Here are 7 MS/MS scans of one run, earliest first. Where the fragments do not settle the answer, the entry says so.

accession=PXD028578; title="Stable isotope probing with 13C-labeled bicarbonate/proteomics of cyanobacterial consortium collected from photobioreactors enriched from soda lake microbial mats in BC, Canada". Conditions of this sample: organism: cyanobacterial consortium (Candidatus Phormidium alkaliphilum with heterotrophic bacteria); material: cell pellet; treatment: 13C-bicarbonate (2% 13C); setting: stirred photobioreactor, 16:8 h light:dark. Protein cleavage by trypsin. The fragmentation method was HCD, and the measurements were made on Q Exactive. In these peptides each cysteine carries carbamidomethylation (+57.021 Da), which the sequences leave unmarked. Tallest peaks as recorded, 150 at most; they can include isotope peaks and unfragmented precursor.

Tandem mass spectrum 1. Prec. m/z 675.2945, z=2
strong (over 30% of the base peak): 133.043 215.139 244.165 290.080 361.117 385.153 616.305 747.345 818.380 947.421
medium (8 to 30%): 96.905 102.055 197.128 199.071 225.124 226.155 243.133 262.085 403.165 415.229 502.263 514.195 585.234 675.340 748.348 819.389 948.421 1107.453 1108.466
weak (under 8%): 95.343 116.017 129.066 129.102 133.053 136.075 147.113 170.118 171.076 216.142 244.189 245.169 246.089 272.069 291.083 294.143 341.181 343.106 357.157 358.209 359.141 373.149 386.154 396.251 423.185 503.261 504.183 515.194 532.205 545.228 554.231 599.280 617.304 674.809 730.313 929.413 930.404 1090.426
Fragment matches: -
Shortlist: unknown
Measured neutral mass: 1348.574 Da

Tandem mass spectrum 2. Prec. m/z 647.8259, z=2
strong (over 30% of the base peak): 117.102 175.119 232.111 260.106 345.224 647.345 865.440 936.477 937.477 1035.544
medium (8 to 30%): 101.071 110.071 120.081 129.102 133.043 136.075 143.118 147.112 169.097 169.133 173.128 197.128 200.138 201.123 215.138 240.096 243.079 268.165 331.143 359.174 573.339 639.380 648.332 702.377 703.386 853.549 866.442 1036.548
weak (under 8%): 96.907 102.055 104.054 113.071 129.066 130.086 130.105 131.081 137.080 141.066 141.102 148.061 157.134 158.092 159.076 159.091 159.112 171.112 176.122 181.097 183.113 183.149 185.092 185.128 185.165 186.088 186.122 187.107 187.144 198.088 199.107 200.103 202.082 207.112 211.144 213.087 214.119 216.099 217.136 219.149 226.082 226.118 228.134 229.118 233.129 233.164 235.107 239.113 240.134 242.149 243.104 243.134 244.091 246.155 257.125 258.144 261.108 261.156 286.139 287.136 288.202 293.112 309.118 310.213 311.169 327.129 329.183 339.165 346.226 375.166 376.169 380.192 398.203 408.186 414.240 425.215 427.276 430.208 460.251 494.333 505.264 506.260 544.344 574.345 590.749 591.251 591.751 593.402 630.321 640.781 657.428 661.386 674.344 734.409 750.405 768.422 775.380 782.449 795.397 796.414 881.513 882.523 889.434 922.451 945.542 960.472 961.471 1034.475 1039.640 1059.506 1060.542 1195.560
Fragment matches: 260.106 -> b2, 936.477 -> y8, 1035.544 -> y9, 865.440 -> y7, 232.111 -> a2, 937.477 -> y8 isotope, 175.119 -> y1, 1036.548 -> y9 isotope, 702.377 -> y6, 359.174 -> b3, 136.075 -> immonium Y, 866.442 -> y7 isotope, 573.339 -> y5, 331.143 -> internal CVA, 133.043 -> immonium C(cam), 703.386 -> y6 isotope, 102.055 -> immonium E, 430.208 -> b4, 261.108 -> b2 isotope, 460.251 -> y4, 574.345 -> y5 isotope, 158.092 -> y1-NH3, 176.122 -> y1 isotope, 286.139 -> internal D(+14.02)GV, 137.080 -> immonium Y isotope
Shortlist:
1. VCVAYEID(+14.02)GVR (prob. 0.55)
Measured neutral mass: 1293.637 Da

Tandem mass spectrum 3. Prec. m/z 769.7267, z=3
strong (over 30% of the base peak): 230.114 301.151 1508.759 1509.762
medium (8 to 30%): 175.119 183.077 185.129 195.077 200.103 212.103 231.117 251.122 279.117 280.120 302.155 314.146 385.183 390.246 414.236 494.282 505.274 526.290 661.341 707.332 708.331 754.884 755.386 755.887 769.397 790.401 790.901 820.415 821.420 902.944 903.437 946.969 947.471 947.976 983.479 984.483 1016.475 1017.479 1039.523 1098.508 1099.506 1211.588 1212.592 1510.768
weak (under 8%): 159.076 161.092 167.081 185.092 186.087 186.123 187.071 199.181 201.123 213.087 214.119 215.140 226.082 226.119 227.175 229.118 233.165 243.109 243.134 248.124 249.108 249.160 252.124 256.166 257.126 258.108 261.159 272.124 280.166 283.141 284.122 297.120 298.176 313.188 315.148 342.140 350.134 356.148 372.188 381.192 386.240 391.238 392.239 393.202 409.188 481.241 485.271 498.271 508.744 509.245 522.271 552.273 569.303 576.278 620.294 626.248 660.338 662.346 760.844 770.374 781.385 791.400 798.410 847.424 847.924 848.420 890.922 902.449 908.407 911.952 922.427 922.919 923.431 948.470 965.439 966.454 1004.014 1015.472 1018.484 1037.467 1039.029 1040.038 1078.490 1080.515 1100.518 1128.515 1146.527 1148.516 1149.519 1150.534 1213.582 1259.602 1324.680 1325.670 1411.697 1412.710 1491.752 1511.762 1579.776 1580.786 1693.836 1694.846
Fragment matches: 301.151 -> b3, 230.114 -> b2, 1508.759 -> y13, 1509.762 -> y13 isotope, 1098.508 -> y9, 707.332 -> y6, 1211.588 -> y10, 1510.768 -> y13 2nd isotope, 755.386 -> y13 2+ isotope, 983.479 -> y8, 314.146 -> internal AQN, 175.119 -> y1, 200.103 -> internal QA, 754.884 -> y13 2+, 947.471 -> y17 2+ isotope, 1212.592 -> y10 isotope, 820.415 -> y7, 1099.506 -> y9 isotope, 302.155 -> b3 isotope, 505.274 -> y4, 390.246 -> y3, 984.483 -> y8 isotope, 946.969 -> y17 2+, 769.397 -> parent 3+, 385.183 -> internal AQNA, 231.117 -> b2 isotope, 821.420 -> y7 isotope, 1039.523 -> y19 2+ isotope, 708.331 -> y6 isotope, 755.887 -> y13 2+ 2nd isotope, 790.401 -> y14 2+, 185.129 -> internal AI, 790.901 -> y14 2+ isotope, 414.236 -> b4, 212.103 -> b2-H2O, 902.944 -> y16-NH3 2+, 947.976 -> y17 2+ 2nd isotope, 526.290 -> internal PSILD, 1039.029 -> y19 2+, 847.924 -> y15 2+ isotope, 847.424 -> y15 2+, 386.240 -> a4, 948.470 -> y17 2+ 3rd isotope, 284.122 -> b3-NH3, 283.141 -> b3-H2O, 186.087 -> internal NA, 1324.680 -> y11, 201.123 -> internal SI, 229.118 -> internal LD, 185.092 -> internal PS, 243.109 -> internal QN, 620.294 -> y5, 313.188 -> internal QAI, 1411.697 -> y12, 1511.762 -> y13 3rd isotope, 1412.710 -> y12 isotope, 1693.836 -> y15, 966.454 -> y8-NH3, 298.176 -> internal PSI, 1694.846 -> y15 isotope, 781.385 -> b8-NH3, 213.087 -> b2-NH3, 1100.518 -> y9 2nd isotope, 485.271 -> b5, 280.166 -> internal PSI-H2O, 167.081 -> internal PS-H2O, 791.400 -> y14 2+ 2nd isotope, 848.420 -> y15 2+ 2nd isotope, 902.449 -> y16-H2O 2+, 315.148 -> internal AQN isotope, 798.410 -> b8, 199.181 -> internal IL-CO, 256.166 -> internal AIA, 227.175 -> internal IL
Shortlist:
1. TQAIAQNAPSILDYLSDDSKR via the M+1 peak (prob. 0.99)
Modified residues: none
Theoretical neutral mass: 2305.1550 Da
Intensity explained: 69%
Measured neutral mass: 2306.158 Da (M+1 peak)
Stretches of unproven order: T1-Q2, S19-K20

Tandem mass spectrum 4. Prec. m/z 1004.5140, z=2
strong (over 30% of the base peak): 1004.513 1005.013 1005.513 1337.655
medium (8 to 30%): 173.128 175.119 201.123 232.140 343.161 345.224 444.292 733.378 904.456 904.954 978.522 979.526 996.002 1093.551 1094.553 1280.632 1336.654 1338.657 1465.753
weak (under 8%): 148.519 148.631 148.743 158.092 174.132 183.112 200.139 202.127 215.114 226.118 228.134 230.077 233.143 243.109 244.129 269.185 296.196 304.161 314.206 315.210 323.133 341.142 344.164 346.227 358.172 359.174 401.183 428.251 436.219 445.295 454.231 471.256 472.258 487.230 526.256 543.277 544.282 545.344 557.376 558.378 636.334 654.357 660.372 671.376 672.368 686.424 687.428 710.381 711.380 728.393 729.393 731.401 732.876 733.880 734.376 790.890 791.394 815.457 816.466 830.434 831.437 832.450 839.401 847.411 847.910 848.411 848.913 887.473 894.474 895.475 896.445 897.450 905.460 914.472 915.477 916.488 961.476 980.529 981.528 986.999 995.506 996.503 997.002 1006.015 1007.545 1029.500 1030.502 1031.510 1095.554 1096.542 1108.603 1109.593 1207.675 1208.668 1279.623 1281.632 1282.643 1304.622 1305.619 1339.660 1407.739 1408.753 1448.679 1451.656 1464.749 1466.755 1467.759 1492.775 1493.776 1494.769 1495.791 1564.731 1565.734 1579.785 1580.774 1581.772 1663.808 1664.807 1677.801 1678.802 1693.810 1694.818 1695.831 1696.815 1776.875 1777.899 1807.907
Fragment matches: 1004.513 -> parent 2+, 1005.013 -> parent 2+ isotope, 1005.513 -> parent 2+ 2nd isotope, 201.123 -> b2, 173.128 -> a2, 996.002 -> parent-NH3 2+, 904.456 -> y17 2+, 904.954 -> y17 2+ isotope, 175.119 -> y1, 1108.603 -> y10, 996.503 -> parent-NH3 2+ isotope, 995.506 -> parent-H2O 2+, 894.474 -> y8, 545.344 -> y5, 997.002 -> parent-NH3 2+ 2nd isotope, 905.460 -> y17 2+ 2nd isotope, 202.127 -> b2 isotope, 895.475 -> y8 isotope, 731.401 -> y7, 1207.675 -> y11, 174.132 -> a2 isotope, 1494.769 -> y14, 660.372 -> y6, 1006.015 -> parent 2+ 3rd isotope, 158.092 -> y1-NH3, 1408.753 -> y13 isotope, 1407.739 -> y13, 1807.907 -> y17, 1007.545 -> y9, 1208.668 -> y11 isotope, 183.112 -> b2-H2O, 1096.542 -> b11-H2O
Shortlist:
1. ISANQSAEVTIYAN(+0.98)GTVIR (prob. 0.90)
Modified residues: deamidation on N14
Theoretical neutral mass: 2007.0273 Da
Mass error: -6.9 ppm
Intensity explained: 38%
Measured neutral mass: 2007.013 Da
Stretches of unproven order: I1-S2, A3-Q5, A7-E8, G15-I18

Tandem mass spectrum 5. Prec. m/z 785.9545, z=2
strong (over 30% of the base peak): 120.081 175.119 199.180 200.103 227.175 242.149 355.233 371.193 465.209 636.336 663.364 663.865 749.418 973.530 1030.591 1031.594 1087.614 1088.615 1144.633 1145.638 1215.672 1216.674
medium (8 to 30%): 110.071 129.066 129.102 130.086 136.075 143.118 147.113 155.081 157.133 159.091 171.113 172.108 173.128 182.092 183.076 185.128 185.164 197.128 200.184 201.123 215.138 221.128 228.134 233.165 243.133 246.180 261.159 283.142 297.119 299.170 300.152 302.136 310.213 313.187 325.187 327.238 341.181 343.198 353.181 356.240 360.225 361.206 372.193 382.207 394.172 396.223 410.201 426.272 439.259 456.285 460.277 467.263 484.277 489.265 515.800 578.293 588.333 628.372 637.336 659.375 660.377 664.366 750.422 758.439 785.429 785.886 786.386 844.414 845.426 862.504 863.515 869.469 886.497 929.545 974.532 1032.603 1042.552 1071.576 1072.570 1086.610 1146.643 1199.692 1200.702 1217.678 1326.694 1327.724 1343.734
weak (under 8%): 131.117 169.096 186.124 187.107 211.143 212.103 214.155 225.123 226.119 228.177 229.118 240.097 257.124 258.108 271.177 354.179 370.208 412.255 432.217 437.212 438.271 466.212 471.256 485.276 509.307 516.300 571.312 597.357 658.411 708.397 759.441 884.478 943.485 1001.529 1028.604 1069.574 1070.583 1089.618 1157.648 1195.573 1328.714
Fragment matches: 199.180 -> a2, 1144.633 -> y11, 355.233 -> b3, 1215.672 -> y12, 242.149 -> internal LQ, 1145.638 -> y11 isotope, 1216.674 -> y12 isotope, 227.175 -> b2, 1087.614 -> y10, 636.336 -> y5, 1030.591 -> y9, 749.418 -> y6, 120.081 -> immonium F, 663.364 -> y13-H2O 2+, 663.865 -> y13-H2O 2+ isotope, 200.103 -> internal QA, 1031.594 -> y9 isotope, 1088.615 -> y10 isotope, 147.113 -> y1, 750.422 -> y6 isotope, 862.504 -> y7, 246.180 -> y2, 637.336 -> y5 isotope, 489.265 -> y4, 172.108 -> internal QA-CO, 129.102 -> y1-H2O, 130.086 -> y1-NH3, 343.198 -> y3-NH3, 1217.678 -> y12 2nd isotope, 1146.643 -> y11 2nd isotope, 157.133 -> internal AL-CO, 360.225 -> y3, 1326.694 -> y13-NH3, 664.366 -> y13-H2O 2+ 2nd isotope, 155.081 -> internal GP, 185.128 -> internal AL, 313.187 -> internal LQA, 200.184 -> a2 isotope, 863.515 -> y7 isotope, 426.272 -> b4, 327.238 -> a3, 1343.734 -> y13, 356.240 -> b3 isotope, 1032.603 -> y9 2nd isotope, 515.800 -> y9 2+, 129.066 -> internal AG, 233.165 -> internal LF-CO, 261.159 -> internal LF, 283.142 -> internal AGGP, 212.103 -> internal GGP, 516.300 -> y9 2+ isotope, 228.177 -> b2 isotope, 226.119 -> internal GPA, 169.096 -> internal PA, 1089.618 -> y10 2nd isotope, 257.124 -> internal QAG, 708.397 -> b8, 370.208 -> internal LQAG, 471.256 -> y4-H2O, 214.155 -> internal LQ-CO
Shortlist:
1. LLQAGGPALLFENVK via the M+1 peak (prob. 0.99)
Modified residues: none
Theoretical neutral mass: 1568.8926 Da
Intensity explained: 58%
Measured neutral mass: 1569.894 Da (M+1 peak)
Stretches of unproven order: P7-A8

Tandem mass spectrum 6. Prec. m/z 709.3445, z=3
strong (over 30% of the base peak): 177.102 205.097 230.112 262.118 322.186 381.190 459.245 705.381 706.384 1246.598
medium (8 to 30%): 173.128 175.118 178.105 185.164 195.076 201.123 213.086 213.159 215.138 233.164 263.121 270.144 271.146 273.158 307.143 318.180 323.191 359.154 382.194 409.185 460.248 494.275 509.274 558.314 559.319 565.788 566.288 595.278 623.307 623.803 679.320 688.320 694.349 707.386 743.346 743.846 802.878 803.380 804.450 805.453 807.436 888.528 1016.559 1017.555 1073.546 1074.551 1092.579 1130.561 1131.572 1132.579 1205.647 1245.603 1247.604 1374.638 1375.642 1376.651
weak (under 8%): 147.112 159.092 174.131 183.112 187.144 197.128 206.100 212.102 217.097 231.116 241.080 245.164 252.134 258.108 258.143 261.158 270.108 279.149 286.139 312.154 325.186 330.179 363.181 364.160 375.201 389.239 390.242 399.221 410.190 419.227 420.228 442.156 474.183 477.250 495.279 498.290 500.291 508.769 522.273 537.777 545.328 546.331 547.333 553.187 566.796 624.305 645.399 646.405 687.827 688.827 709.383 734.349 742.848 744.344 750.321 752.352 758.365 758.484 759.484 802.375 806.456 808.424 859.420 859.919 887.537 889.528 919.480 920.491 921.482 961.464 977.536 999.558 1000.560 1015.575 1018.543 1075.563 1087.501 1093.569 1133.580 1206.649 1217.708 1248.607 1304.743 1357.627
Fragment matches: 177.102 -> a2, 262.118 -> b3, 459.245 -> y3, 705.381 -> y5, 205.097 -> b2, 322.186 -> y2, 381.190 -> a4, 230.112 -> internal TQ, 706.384 -> y5 isotope, 1246.598 -> y11 isotope, 175.118 -> y1, 1131.572 -> y10 isotope, 558.314 -> y4, 460.248 -> y3 isotope, 804.450 -> y6, 178.105 -> a2 isotope, 1245.603 -> y11, 1375.642 -> y12 isotope, 805.453 -> y6 isotope, 559.319 -> y4 isotope, 409.185 -> b4, 382.194 -> a4 isotope, 802.878 -> y14 2+ isotope, 1074.551 -> y9 isotope, 1132.579 -> y10 2nd isotope, 213.086 -> internal PD, 743.346 -> y13-NH3 2+, 1130.561 -> y10, 263.121 -> b3 isotope, 1247.604 -> y11 2nd isotope, 743.846 -> y13-NH3 2+ isotope, 494.275 -> a5, 803.380 -> y14 2+ 2nd isotope, 566.288 -> y10 2+ isotope, 707.386 -> y5 2nd isotope, 1374.638 -> y12, 509.274 -> y8 2+ isotope, 1073.546 -> y9, 215.138 -> internal IT, 359.154 -> internal TQE, 323.191 -> y2 isotope, 318.180 -> internal GFI, 1376.651 -> y12 2nd isotope, 565.788 -> y10 2+, 233.164 -> internal FI-CO, 258.108 -> internal QE, 1075.563 -> y9 2nd isotope, 206.100 -> b2 isotope, 920.491 -> y7 isotope, 919.480 -> y7, 410.190 -> b4 isotope, 212.102 -> internal GGP, 270.108 -> internal GPD, 187.144 -> internal IT-CO, 806.456 -> y6 2nd isotope, 1357.627 -> y12-NH3, 197.128 -> internal IT-H2O, 508.769 -> y8 2+, 744.344 -> y13-NH3 2+ 2nd isotope, 802.375 -> y14 2+, 231.116 -> internal TQ isotope, 687.827 -> y12 2+, 734.349 -> b7-NH3, 495.279 -> a5 isotope, 474.183 -> internal TQEN(+0.98), 742.848 -> y13-H2O 2+, 419.227 -> internal GFIT, 522.273 -> b5, 312.154 -> internal PDV, 1133.580 -> y10 3rd isotope, 1248.607 -> y11 3rd isotope, 261.158 -> internal FI
Shortlist:
1. GFGFITQEN(+0.98)GGPDVFVHFR via the M+1 peak (prob. 0.90)
Modified residues: deamidation on N9
Theoretical neutral mass: 2124.0065 Da
Intensity explained: 67%
Measured neutral mass: 2125.012 Da (M+1 peak)
Stretches of unproven order: G1-F2, T6-Q7

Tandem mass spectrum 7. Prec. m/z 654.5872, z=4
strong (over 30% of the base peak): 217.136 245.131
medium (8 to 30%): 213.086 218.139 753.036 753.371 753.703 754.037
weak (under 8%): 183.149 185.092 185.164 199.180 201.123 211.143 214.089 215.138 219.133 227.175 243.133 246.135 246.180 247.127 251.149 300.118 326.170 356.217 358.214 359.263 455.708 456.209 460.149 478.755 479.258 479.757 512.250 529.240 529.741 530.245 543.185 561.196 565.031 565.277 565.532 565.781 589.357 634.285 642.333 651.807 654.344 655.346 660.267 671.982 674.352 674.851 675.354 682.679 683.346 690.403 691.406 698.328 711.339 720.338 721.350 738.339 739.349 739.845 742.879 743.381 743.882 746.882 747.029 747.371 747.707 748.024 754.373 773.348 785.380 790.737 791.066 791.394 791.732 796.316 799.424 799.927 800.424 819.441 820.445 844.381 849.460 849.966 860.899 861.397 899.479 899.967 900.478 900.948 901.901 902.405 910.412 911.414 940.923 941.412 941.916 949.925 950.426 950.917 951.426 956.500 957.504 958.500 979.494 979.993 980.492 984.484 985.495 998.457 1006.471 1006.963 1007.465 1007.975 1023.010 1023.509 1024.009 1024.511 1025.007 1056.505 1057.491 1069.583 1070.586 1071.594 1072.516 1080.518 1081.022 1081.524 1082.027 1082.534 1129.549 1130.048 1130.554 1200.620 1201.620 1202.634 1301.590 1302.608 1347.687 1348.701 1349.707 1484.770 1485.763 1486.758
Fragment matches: 217.136 -> a2, 245.131 -> b2, 753.703 -> y19 3+ 2nd isotope, 753.371 -> y19 3+ isotope, 218.139 -> a2 isotope, 213.086 -> internal PD, 754.037 -> y19 3+ 3rd isotope, 753.036 -> y19 3+, 246.135 -> b2 isotope, 185.092 -> internal PD-CO, 1023.010 -> y17 2+, 956.500 -> y8, 819.441 -> y7, 1023.509 -> y17 2+ isotope, 1081.022 -> y18 2+ isotope, 743.381 -> y12 2+ isotope, 1081.524 -> y18 2+ 2nd isotope, 199.180 -> internal IL-CO, 957.504 -> y8 isotope, 1080.518 -> y18 2+, 478.755 -> y8 2+, 246.180 -> y2, 1024.009 -> y17 2+ 2nd isotope, 690.403 -> y6, 358.214 -> b3, 742.879 -> y12 2+, 300.118 -> internal PDS, 799.927 -> y13 2+ isotope, 1069.583 -> y9, 1200.620 -> y10, 1348.701 -> y11 isotope, 820.445 -> y7 isotope, 1201.620 -> y10 isotope, 791.394 -> y20 3+ 2nd isotope, 359.263 -> y3, 565.277 -> y19 4+ isotope, 251.149 -> internal LH, 1082.027 -> y18 2+ 3rd isotope, 1347.687 -> y11, 799.424 -> y13 2+, 791.066 -> y20 3+ isotope, 691.406 -> y6 isotope, 565.532 -> y19 4+ 2nd isotope, 479.258 -> y8 2+ isotope, 183.149 -> internal LP-CO, 800.424 -> y13 2+ 2nd isotope, 979.993 -> y16 2+ isotope, 743.882 -> y12 2+ 2nd isotope, 1349.707 -> y11 2nd isotope, 675.354 -> y11 2+ 2nd isotope, 674.851 -> y11 2+ isotope, 1070.586 -> y9 isotope, 1024.511 -> y17 2+ 3rd isotope, 227.175 -> internal IL, 791.732 -> y20 3+ 3rd isotope, 674.352 -> y11 2+, 1202.634 -> y10 2nd isotope, 201.123 -> internal TV, 660.267 -> internal PDSCTV, 565.781 -> y19 4+ 3rd isotope, 899.479 -> y15 2+, 958.500 -> y8 2nd isotope, 460.149 -> internal PDSC, 1484.770 -> y12, 565.031 -> y19 4+, 790.737 -> y20 3+, 214.089 -> internal PD isotope, 326.170 -> internal LPD, 1071.594 -> y9 2nd isotope, 479.757 -> y8 2+ 2nd isotope, 979.494 -> y16 2+, 980.492 -> y16 2+ 2nd isotope, 211.143 -> internal LP, 1485.763 -> y12 isotope, 589.357 -> y5, 215.138 -> internal EL-CO, 561.196 -> internal PDSCT, 243.133 -> internal EL, 1486.758 -> y12 2nd isotope
Shortlist:
1. MILPDSCTVLHFMLHETTELVK via the M+1 peak (prob. 0.99)
Modified residues: only the fixed ones
Theoretical neutral mass: 2613.3005 Da
Intensity explained: 75%
Measured neutral mass: 2614.320 Da (M+1 peak)
Stretches of unproven order: M1-I2, T8-V9, T18-E19, V21-K22